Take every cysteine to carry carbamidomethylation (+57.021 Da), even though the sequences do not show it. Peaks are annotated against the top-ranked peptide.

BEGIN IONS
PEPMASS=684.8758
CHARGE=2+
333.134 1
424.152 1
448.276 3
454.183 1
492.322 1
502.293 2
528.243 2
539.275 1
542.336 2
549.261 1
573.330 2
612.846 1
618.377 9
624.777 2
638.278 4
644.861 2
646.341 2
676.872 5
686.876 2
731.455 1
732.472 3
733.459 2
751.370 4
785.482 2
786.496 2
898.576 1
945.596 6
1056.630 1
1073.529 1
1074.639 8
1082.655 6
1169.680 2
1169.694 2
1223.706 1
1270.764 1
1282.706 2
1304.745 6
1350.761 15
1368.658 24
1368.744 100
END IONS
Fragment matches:
448.276: y4
618.377: y6 +GI
731.455: y7 +L
945.596: y8 +K(hib)
1074.639: y9 +E
424.152: b3 +M(ox)FE
638.278: b4 +K(hib)
751.370: b5 +L
1056.630: y9-H2O
1368.744: p
Proposed peptide: M(ox)FEK(hib)LGISTIK
P(correct): 90%
Molecular formula: C62H105N13O19S
Theoretical neutral mass: 1367.7370 Da
Precursor error: +0.0 ppm
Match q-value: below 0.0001
Protein's organism: Mus musculus
Measured neutral mass: 1367.737 Da
Stretches of unproven order: M1-F2, G6-I7, S8-K11

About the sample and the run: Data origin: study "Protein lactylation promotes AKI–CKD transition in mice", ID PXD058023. The sample was taken from Mus musculus. Recorded for this sample: material: kidney. Digestion protease: trypsin. For these measurements the instrument was timsTOF Pro. Note that fragments of known charge are reported as if singly charged.